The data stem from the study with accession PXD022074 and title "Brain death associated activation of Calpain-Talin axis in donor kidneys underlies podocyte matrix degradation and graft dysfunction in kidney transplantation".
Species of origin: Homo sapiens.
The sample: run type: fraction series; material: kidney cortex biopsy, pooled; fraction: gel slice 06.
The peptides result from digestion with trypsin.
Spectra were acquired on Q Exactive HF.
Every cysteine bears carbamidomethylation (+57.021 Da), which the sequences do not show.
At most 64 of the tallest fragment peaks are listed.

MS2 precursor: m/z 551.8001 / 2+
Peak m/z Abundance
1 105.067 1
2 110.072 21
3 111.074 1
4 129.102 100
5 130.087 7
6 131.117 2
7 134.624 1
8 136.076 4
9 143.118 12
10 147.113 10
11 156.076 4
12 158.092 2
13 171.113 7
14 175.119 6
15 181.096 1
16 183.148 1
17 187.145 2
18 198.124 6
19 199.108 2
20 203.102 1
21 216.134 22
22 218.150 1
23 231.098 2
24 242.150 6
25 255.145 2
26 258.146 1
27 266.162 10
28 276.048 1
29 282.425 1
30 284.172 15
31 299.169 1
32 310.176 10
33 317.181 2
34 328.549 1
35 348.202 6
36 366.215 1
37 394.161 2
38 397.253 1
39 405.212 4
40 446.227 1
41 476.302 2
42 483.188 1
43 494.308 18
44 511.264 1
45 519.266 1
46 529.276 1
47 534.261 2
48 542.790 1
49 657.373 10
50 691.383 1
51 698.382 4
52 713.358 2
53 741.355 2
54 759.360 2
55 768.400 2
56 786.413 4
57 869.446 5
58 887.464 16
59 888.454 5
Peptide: SKTEYPLHK
Certainty: confident, 99%
Modified residues: none; Monoisotopic mass: 1101.5819 Da; Matched intensity: 75%; Bonds covered: 7 of 8; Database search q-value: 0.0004; Protein: Rabankyrin-5 (ANKFY1, Q9P2R3); Protein's organism: Homo sapiens; Observed mass: 1101.586 Da; Order taken from the database: S1-K2
Identified fragments: y1-H2O+ = 129.102, b2+ = 216.134, H immonium = 110.072, y4+ = 494.308, y7+ = 887.464, y2+ = 284.172, y2-H2O+ = 266.162, y1+ = 147.113, y5+ = 657.373, y1-NH3+ = 130.087, internal-PLH = 348.202, b2-H2O+ = 198.124, y7-H2O+ = 869.446, y6+ = 786.413, Y immonium = 136.076, internal-TE = 231.098, b2-NH3+ = 199.108, internal-TEY = 394.161, y4-H2O+ = 476.302, b3+ = 317.181, y6-H2O+ = 768.400, precursor-H2O++ = 542.790, y3+ = 397.253, internal-TE-CO = 203.102, b3-H2O+ = 299.169, internal-YPLH = 511.264, H immonium 13C = 111.074, b4+ = 446.227